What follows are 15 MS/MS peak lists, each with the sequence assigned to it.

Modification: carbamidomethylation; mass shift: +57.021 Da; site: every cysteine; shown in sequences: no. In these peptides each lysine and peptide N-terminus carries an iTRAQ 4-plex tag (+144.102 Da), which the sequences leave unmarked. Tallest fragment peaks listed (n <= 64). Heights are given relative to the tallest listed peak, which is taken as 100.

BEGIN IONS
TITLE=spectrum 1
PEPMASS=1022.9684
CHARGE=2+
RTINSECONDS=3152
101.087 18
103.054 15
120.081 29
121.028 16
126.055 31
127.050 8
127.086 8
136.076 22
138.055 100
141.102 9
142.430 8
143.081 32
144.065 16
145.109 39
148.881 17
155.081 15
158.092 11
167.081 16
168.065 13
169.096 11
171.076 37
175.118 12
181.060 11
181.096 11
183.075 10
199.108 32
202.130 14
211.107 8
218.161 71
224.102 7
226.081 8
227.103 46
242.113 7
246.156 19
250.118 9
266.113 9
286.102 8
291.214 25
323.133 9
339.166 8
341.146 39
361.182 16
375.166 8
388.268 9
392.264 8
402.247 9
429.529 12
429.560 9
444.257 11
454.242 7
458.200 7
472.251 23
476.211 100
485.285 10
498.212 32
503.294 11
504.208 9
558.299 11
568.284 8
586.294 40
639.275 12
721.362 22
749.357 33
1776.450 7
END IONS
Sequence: TPENYPNAGLTMNYCR, 0.90
Elemental formula: C84[13C]3H133N24[15N]O28S2; Error: -2.0 ppm; Bonds covered: 6 of 15
Marked peaks: a1 (218.161); b4 (586.294); int(PEN) (341.146); whole tag (145.109); b5 (749.357); y3 (498.212); b3 (472.251); Y immonium (136.076); a5 (721.362); b1 (246.156); y1 (175.118); a4 (558.299); y1-NH3 (158.092); a3 (444.257); int(PENY) (504.208); int(PEN-H2O) (323.133); int(NYP) (375.166); b4-H2O (568.284); b3-H2O (454.242)

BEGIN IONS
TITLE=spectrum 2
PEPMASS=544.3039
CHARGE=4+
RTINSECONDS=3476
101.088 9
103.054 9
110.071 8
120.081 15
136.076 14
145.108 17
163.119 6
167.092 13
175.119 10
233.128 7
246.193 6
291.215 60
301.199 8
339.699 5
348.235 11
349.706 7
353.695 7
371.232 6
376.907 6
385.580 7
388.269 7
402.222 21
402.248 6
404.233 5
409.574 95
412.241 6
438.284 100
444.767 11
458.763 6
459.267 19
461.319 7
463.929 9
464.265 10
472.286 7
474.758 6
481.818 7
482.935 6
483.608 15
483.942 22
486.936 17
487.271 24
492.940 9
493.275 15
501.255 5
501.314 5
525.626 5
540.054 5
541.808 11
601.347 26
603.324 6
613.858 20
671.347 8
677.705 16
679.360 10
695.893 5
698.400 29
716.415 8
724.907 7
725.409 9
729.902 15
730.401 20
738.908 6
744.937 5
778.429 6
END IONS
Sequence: QRPAEIKDYSPYFK, 0.99
Elemental formula: C93[13C]9H156N23[15N]3O26; Error: -1.5 ppm; Bonds covered: 8 of 13
Marked peaks: y2 (438.284); b8+++ (409.574); y1 (291.215); y4 (698.400); y3 (601.347); y9+++ 13C (483.942); b8++ (613.858); b10-H2O++ 13C (730.401); whole tag (145.108); b10-H2O++ (729.902); y9+++ (483.608); F immonium (120.081); b10+++ 13C (493.275); Y immonium (136.076); b9+++ 13C (464.265); b9+++ (463.929); b10+++ (492.940); prec+++ (725.409); y9++ (724.907); y4++ (349.706); b7+++ (371.232); b2-NH3 (412.241); b11-H2O++ (778.429); b10++ (738.908); prec-NH3++++ (540.054); int(IKD) (501.314)

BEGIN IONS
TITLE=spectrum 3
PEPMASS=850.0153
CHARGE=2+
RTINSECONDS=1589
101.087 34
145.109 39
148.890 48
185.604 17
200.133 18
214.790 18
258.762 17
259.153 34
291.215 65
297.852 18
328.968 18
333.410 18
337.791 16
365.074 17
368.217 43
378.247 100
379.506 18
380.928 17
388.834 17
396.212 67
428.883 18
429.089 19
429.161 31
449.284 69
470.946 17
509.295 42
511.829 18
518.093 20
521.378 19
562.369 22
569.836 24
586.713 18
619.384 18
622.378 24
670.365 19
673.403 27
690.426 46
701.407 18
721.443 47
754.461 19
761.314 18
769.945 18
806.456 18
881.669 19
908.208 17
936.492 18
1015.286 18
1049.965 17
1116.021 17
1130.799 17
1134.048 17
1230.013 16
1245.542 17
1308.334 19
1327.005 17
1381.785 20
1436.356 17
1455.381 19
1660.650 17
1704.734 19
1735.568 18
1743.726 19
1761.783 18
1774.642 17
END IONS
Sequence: NHIIKDQLASK, 0.99
Elemental formula: C67[13C]9H131N20[15N]3O20; Error: +0.4 ppm; Bonds covered: 9 of 10
Marked peaks: y2 (378.247); y3 (449.284); b2 (396.212); y1 (291.215); y5 (690.426); a2 (368.217); b3 (509.295); whole tag (145.109); b1 (259.153); y5-NH3 (673.403); b4 (622.378); y4 (562.369)

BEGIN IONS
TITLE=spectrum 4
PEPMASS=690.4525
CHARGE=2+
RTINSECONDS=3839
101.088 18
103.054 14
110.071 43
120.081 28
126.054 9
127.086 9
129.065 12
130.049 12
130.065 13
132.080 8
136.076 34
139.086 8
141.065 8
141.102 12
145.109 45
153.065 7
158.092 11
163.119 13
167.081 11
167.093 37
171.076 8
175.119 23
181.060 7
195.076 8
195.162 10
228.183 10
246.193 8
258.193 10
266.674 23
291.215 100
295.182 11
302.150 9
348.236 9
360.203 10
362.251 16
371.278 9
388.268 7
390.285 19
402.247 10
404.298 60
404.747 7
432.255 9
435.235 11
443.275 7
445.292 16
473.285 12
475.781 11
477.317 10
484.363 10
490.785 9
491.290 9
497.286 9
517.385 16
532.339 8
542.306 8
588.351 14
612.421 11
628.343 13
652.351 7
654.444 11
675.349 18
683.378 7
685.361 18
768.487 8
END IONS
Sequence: LILQNHILK, 0.99
Elemental formula: C59[13C]6H114N16[15N]2O14; Error: +0.0 ppm; Bonds covered: 8 of 8
Marked peaks: y1 (291.215); y2 (404.298); whole tag (145.109); H immonium (110.071); y3 (517.385); b4 (612.421); y4 (654.444); b3 (484.363); b1 (258.193); b2 (371.278); y5 (768.487)

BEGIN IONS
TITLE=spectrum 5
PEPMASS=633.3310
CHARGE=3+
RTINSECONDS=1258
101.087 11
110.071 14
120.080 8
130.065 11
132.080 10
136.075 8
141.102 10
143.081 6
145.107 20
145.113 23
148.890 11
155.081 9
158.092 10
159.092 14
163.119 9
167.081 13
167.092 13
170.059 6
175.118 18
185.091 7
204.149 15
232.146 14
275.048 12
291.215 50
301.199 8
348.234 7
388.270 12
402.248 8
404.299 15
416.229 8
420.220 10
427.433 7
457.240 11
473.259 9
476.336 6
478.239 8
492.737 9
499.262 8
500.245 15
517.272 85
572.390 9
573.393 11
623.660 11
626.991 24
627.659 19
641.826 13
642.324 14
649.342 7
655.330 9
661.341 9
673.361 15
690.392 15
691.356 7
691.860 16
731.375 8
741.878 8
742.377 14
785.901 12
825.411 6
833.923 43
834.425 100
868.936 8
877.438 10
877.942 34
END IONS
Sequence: SPSWQRPNQGVPSTGR, 0.99
Elemental formula: C78[13C]3H128N27[15N]O25; Error: +1.9 ppm; Bonds covered: 7 of 15
Marked peaks: y5 (517.272); b14++ (833.923); prec-NH3+++ (627.659); y1 (175.118); a1 (204.149); y7 (673.361); y5-NH3 (500.245); b10++ 13C (642.324); W immonium (159.092); y13++ 13C (742.377); b10++ (641.826); y1-NH3 (158.092); y4 (420.220); int(PSWQR) (655.330); a2 (301.199); b12-NH3++ (731.375); y5-H2O (499.262); y13++ (741.878); b3 (416.229); b11++ (691.356); b14-NH3++ (825.411)

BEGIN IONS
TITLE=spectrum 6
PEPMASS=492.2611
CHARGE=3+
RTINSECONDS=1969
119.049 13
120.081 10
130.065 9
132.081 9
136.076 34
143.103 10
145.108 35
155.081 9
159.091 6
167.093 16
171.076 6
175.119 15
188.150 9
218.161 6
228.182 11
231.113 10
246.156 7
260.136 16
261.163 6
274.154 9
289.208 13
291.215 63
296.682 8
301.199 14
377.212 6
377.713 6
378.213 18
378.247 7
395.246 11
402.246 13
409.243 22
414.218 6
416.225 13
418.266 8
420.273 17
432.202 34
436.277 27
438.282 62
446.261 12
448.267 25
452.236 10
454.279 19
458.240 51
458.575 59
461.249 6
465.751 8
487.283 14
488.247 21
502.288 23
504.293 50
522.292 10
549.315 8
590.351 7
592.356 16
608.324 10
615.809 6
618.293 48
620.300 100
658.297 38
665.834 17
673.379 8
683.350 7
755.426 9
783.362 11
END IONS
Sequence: DVWKPEPCR, 0.90
Elemental formula: C60[13C]6H103N17[15N]2O17S; Error: -1.9 ppm; Bonds covered: 5 of 8
Marked peaks: y5 (658.297); whole tag (145.108); y3 (432.202); b4++ (409.243); b1 (260.136); y1 (175.119); b6++ (522.292); y8++ (608.324); y6++ (465.751); W immonium (159.091)

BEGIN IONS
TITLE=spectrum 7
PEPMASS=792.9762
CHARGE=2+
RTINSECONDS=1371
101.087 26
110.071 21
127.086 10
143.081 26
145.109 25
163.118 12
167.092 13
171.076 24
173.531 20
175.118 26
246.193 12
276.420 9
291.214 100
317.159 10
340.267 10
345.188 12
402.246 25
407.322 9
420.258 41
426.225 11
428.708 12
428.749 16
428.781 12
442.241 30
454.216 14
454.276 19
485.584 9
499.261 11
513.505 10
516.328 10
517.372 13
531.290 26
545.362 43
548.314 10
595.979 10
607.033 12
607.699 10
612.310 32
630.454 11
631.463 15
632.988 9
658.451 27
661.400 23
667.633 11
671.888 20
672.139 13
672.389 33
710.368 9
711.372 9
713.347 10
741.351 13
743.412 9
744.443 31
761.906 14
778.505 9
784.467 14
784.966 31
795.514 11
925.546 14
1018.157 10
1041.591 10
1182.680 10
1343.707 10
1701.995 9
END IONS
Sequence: QKLHELQEK, 0.99
Elemental formula: C62[13C]9H121N18[15N]3O19; Error: +1.1 ppm; Bonds covered: 7 of 8
Marked peaks: y1 (291.214); b2 (545.362); y2 (420.258); b3 (658.451); y3-NH3 (531.290); y2-H2O (402.246); whole tag (145.109); y4 (661.400); H immonium (110.071); prec-NH3++ (784.467); a2 (517.372); a3 (630.454); b4 (795.514); y3 (548.314)

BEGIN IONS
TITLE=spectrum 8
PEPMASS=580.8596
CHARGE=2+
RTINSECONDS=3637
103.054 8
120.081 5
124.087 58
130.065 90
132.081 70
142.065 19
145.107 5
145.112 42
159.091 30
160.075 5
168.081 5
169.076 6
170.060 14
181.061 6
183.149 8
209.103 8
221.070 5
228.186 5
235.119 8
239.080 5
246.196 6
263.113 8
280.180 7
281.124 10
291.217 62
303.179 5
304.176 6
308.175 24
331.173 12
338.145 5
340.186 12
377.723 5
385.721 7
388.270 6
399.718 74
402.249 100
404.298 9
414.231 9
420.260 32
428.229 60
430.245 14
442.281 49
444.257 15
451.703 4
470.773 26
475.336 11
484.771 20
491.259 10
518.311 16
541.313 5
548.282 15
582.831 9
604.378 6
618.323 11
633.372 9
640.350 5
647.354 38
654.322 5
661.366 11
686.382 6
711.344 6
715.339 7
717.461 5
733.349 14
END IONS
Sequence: GELLEAIK, 0.90
Elemental formula: C47[13C]6H93N11[15N]2O15; Error: -0.8 ppm; Bonds covered: 6 of 7
Marked peaks: y1 (291.217); b3 (444.257); b2 (331.173); y3 (475.336); y2 (404.298); b5 (686.382); y4 (604.378); a2 (303.179); y5 (717.461)

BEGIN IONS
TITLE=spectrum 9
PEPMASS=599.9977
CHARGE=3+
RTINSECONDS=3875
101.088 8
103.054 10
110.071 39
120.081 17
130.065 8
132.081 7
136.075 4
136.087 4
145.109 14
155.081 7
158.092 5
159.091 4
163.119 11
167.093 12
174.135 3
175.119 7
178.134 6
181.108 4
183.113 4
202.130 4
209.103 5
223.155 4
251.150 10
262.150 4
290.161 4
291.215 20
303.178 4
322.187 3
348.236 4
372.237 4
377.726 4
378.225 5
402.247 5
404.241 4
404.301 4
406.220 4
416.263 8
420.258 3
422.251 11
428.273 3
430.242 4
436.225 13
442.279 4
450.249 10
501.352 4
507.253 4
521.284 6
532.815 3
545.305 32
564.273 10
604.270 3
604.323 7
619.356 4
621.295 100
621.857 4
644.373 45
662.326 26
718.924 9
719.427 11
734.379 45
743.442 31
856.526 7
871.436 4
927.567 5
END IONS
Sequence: VTAEVVLAHLGGGSTSR, 0.99
Elemental formula: C74[13C]3H132N23[15N]O25; Error: -8.5 ppm; Bonds covered: 12 of 16
Marked peaks: y7 (621.295); b5 (644.373); y8 (734.379); H immonium (110.071); b4 (545.305); b6 (743.442); whole tag (145.109); y9++ (436.225); y6 (564.273); int(HL) (251.150); b3 (416.263); y1 (175.119); b7 (856.526); int(AH) (209.103); b8 (927.567); y1-NH3 (158.092); y2 (262.150); y9 (871.436); y5 (507.253); int(HL-CO) (223.155); int(AH-CO) (181.108); int(LAH) (322.187); b9++ (532.815); y7-NH3 (604.270)

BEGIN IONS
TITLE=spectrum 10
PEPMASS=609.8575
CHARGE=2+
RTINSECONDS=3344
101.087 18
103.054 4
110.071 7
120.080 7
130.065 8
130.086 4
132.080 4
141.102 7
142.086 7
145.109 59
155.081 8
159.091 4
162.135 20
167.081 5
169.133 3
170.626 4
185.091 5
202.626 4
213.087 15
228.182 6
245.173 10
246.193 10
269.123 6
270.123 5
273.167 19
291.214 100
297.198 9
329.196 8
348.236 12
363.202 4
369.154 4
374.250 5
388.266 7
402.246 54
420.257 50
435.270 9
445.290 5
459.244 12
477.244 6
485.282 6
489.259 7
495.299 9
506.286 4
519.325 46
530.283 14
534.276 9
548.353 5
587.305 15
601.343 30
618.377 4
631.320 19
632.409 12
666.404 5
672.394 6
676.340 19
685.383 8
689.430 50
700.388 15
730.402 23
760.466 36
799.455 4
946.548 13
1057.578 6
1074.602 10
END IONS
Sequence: QWAGLVEK, 0.99
Elemental formula: C51[13C]6H91N13[15N]2O14; Error: -0.6 ppm; Bonds covered: 7 of 7
Marked peaks: y1 (291.214); whole tag (145.109); y2-H2O (402.246); y5 (689.430); y2 (420.257); y3 (519.325); y6 (760.466); prec-NH3++ (601.343); b1 (273.167); b4 (587.305); b5 (700.388); b3 (530.283); y7 (946.548); y4 (632.409); b2 (459.244); a1 (245.173); a5 (672.394); W immonium (159.091); b6 (799.455)

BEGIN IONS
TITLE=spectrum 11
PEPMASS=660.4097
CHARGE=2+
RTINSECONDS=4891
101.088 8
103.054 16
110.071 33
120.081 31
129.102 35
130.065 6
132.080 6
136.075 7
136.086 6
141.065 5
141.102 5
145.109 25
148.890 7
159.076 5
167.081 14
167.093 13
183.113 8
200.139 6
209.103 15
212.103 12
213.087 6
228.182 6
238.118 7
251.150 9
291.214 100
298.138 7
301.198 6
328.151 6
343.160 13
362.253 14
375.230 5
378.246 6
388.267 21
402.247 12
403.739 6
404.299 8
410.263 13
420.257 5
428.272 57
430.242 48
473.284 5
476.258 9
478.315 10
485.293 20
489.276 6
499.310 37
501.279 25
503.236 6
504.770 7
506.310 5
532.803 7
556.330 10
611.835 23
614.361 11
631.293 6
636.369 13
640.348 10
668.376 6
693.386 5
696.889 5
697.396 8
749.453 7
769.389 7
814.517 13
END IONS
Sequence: TLFPLIEAK, 0.90
Elemental formula: C58[13C]6H106N12[15N]2O15; Error: -4.2 ppm; Bonds covered: 3 of 8
Marked peaks: y1 (291.214); F immonium (120.081); whole tag (145.109); y2 (362.253); y6 (814.517); a3 (478.315); y3-H2O (473.284); b3 (506.310)

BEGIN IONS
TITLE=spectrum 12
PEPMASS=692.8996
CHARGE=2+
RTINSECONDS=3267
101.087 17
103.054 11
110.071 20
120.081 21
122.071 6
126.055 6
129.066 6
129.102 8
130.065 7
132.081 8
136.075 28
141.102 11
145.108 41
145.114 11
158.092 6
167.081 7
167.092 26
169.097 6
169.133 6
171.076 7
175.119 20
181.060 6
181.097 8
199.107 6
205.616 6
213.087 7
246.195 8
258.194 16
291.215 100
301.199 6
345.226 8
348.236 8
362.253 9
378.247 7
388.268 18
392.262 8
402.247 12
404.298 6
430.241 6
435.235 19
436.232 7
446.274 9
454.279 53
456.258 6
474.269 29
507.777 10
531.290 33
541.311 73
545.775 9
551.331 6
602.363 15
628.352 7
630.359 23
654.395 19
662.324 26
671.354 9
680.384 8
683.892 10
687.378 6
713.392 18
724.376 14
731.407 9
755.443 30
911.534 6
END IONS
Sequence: LSEGVTISYK, 0.99
Elemental formula: C57[13C]6H105N13[15N]2O19; Error: -0.5 ppm; Bonds covered: 9 of 9
Marked peaks: y1 (291.215); y3 (541.311); y2 (454.279); whole tag (145.108); b4 (531.290); y5 (755.443); b3 (474.269); Y immonium (136.075); b5 (630.359); y4 (654.395); b6-H2O (713.392); b1 (258.194); a5 (602.363); prec-H2O++ (683.892); a3 (446.274); b6 (731.407); b2 (345.226); y7 (911.534); b3-H2O (456.258)

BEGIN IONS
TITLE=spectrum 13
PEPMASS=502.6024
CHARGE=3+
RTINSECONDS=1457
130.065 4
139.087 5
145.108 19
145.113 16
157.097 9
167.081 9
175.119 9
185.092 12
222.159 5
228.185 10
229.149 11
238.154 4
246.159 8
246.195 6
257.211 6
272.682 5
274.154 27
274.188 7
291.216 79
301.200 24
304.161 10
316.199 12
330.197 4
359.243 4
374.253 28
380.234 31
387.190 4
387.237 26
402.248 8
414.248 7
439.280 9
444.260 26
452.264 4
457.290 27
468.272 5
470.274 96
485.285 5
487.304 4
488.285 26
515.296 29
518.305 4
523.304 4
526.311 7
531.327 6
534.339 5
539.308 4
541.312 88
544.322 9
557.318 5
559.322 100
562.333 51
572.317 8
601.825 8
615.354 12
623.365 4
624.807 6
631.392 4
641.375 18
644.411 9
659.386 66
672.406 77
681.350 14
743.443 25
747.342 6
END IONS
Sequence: LNKDQWEER, 0.90
Elemental formula: C60[13C]6H104N18[15N]2O20; Error: -1.6 ppm; Bonds covered: 5 of 8
Marked peaks: b4++ (380.234); b5++ (444.260); whole tag (145.108); y2 (304.161); y1 (175.119); b7++ (601.825); y5 (747.342); y8++ (624.807)

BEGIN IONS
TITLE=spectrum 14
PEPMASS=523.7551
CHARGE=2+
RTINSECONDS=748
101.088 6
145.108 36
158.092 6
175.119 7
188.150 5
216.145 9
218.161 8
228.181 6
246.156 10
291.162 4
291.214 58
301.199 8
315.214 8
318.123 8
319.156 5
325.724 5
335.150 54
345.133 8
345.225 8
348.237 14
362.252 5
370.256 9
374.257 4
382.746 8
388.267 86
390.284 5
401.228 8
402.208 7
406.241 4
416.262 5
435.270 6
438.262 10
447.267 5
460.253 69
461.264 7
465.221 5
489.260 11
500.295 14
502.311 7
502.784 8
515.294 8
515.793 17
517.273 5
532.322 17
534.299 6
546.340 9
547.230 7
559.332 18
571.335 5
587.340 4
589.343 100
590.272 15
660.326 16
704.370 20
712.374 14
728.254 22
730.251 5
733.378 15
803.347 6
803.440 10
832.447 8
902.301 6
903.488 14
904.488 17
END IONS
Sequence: VQQPDCR, 0.90
Elemental formula: C39[13C]3H71N14[15N]O14S; Error: -13.4 ppm; Bonds covered: 4 of 6
Marked peaks: y2 (335.150); whole tag (145.108); b3 (500.295); b5 (712.374); y2-NH3 (318.123); y1 (175.119); y4 (547.230); y6 (803.347); y1-NH3 (158.092)

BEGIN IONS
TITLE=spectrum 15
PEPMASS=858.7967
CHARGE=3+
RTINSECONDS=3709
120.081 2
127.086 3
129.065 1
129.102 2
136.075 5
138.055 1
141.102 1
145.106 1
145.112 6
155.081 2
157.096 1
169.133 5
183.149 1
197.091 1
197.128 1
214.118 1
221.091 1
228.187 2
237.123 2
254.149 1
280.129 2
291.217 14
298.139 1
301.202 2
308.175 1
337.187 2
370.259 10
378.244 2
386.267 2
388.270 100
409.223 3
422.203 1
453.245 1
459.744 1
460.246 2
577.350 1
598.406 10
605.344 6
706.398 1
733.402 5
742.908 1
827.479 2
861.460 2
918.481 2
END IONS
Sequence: YTPVQQGPVGVNVTYGGDPIPK, 0.90
Elemental formula: C112[13C]6H184N28[15N]2O34; Error: -2.0 ppm; Bonds covered: 10 of 21
Marked peaks: y2 (388.270); y1 (291.217); y2-H2O (370.259); y4 (598.406); b4 (605.344); Y immonium (136.075); b5 (733.402); int(PV-CO) (169.133); int(GP-CO) (127.086); b2 (409.223); int(VG-CO) (129.102); b6 (861.460); b7 (918.481); y7 (827.479); int(GP) (155.081); int(VN) (214.118); int(PV) (197.128); a4 (577.350); int(GPV) (254.149); b1 (308.175); int(YG) (221.091); int(VG) (157.096); int(PVQQ) (453.245)

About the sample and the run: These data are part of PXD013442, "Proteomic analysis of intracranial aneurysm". The sample derives from Homo sapiens. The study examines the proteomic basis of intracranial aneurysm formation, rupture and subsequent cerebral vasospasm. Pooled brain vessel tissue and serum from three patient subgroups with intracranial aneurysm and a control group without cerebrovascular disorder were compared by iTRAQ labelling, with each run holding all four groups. Recorded for this sample: material: brain vessel tissue; groups in itraq mix: control and three intracranial aneurysm subgroups (pooled). Proteolytic enzyme: trypsin. Instrument: LTQ Orbitrap, HCD.